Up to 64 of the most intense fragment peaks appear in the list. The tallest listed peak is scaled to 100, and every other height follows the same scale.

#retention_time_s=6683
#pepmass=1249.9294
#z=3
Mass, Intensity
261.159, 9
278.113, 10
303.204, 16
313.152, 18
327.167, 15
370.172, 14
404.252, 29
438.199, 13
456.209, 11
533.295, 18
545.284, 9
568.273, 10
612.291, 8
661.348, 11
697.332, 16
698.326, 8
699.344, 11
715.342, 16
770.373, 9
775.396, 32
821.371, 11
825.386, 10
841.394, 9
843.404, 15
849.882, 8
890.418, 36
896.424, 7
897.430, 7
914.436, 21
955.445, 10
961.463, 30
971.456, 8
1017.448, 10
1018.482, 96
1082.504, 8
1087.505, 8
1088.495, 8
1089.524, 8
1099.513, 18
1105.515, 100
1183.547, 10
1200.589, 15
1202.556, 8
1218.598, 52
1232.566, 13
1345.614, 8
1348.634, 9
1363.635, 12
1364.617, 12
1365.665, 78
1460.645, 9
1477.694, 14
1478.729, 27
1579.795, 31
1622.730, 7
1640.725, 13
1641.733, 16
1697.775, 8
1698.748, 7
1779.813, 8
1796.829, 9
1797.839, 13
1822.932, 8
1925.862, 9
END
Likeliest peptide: GSPAGPTFQAGQTYNYGVEGSVTIFLSGADNQETGVK (prob. 99%)
Elemental formula: C164H247N43O58; Theoretical neutral mass: 3746.7700 Da; Precursor mass error: -1.0 ppm; Matched intensity: 85%; Backbone bonds with an ion: 27 of 36; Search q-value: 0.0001; Stretches of unproven order: G1-A4, P6-T7, T13-Y14, G20-V22, G35-K37
Annotation: 261.159 -> internal IF | 278.113 -> internal YN | 303.204 -> y3 | 313.152 -> b4 | 327.167 -> internal AGPT | 370.172 -> b5 | 404.252 -> y4 | 533.295 -> y5 | 568.273 -> b7 | 661.348 -> y6 | 697.332 -> b8-H2O | 715.342 -> b8 | 775.396 -> y7 | 825.386 -> b9-H2O | 843.404 -> b9 | 890.418 -> y8 | 896.424 -> b10-H2O | 897.430 -> b10-H2O isotope | 914.436 -> b10 | 961.463 -> y9 | 971.456 -> b11 | 1018.482 -> y10 | 1082.504 -> b12-NH3 | 1087.505 -> y11-H2O | 1088.495 -> y11-NH3 | 1099.513 -> b12 | 1105.515 -> y11 | 1183.547 -> b13-NH3 | 1200.589 -> y12-H2O | 1218.598 -> y12 | 1345.614 -> b14-H2O | 1348.634 -> y13-NH3 | 1363.635 -> b14 | 1365.665 -> y13 | 1460.645 -> b15-NH3 | 1477.694 -> b15 | 1478.729 -> y14 | 1579.795 -> y15 | 1622.730 -> b16-H2O | 1640.725 -> b16 | 1641.733 -> b16 isotope | 1697.775 -> b17 | 1779.813 -> b18-NH3 | 1796.829 -> b18 | 1797.839 -> b18 isotope | 1822.932 -> y18 | 1925.862 -> b19

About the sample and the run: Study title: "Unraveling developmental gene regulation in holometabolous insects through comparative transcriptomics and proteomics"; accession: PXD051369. Organism(s): Bombyx mori. The sample: material: whole animal; time: egg, freshly laid (white); stage: egg. The digestion used trypsin. MS2 spectra: HCD, acquired on Orbitrap Exploris 480.